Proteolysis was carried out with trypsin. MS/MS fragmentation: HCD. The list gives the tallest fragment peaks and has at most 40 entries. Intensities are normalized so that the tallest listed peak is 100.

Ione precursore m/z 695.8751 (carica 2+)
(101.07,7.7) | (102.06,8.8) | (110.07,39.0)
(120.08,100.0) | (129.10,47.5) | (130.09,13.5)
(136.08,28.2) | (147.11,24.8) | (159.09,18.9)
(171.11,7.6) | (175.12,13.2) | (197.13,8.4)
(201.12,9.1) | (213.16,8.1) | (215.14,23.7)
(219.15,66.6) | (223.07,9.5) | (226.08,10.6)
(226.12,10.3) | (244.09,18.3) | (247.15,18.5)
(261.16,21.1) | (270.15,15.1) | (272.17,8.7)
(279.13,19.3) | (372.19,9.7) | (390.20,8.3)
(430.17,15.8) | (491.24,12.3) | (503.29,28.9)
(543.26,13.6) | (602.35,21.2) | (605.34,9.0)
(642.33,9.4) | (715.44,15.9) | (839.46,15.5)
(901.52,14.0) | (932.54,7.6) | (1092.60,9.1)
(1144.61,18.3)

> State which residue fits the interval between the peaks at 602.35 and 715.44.
Observed difference: 113.09. Matching residue: leucine or isoleucine (L/I). Residue mass: 113.08.

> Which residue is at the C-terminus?
K, lysine.

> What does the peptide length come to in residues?
A total of 11 residues.

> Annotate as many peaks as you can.
147.11 is y1, 261.16 is y2, 390.20 is y3, 503.29 is y4, 602.35 is y5, 715.44 is y6, 901.52 is y7, 1144.61 is y9, 247.15 is b2, 129.10 is y1-H2O, 130.09 is y1-NH3, 372.19 is y3-H2O, 219.15 is a2, 213.16 is internal LV, 226.08 is internal NE-H2O, 244.09 is internal NE, 430.17 is internal NEW, 543.26 is internal NEWL, 102.06 is Imm-E, 120.08 is Imm-F, 159.09 is Imm-W

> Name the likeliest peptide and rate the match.
FVNEWLVLENK [99%]

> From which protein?
Ribonuclease Z (TRZ1, P36159), residues 579 to 589.

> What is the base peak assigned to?
Peak m/z 120.08 -> Imm-F: the immonium ion of phenylalanine.

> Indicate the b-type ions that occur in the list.
b2.